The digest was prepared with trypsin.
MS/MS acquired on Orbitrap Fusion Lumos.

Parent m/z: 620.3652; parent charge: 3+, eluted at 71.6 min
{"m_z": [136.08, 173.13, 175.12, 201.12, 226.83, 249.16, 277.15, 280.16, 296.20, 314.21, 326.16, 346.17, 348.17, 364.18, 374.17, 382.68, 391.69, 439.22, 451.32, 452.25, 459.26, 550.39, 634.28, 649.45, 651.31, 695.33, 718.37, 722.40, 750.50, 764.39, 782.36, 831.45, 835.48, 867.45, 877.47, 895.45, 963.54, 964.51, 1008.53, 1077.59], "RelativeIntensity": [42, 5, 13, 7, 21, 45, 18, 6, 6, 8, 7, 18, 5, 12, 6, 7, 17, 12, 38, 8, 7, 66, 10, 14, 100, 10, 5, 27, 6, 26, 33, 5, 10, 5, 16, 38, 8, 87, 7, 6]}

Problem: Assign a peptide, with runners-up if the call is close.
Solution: [TMTpro]-M[Oxidation]QDSILTTVVK[TMTpro] (confidence 0.99)

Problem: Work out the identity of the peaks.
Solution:
  296.20 internal-SIL-H2O
  314.21 internal-SIL
  451.32 y1+
  452.25 b1+
  550.39 y2+
  649.45 y3+
  695.33 b3+
  718.37 b4-CH4SO+
  750.50 y4+
  782.36 b4+
  831.45 b5-CH4SO+
  867.45 a5+
  895.45 b5+
  1008.53 b6+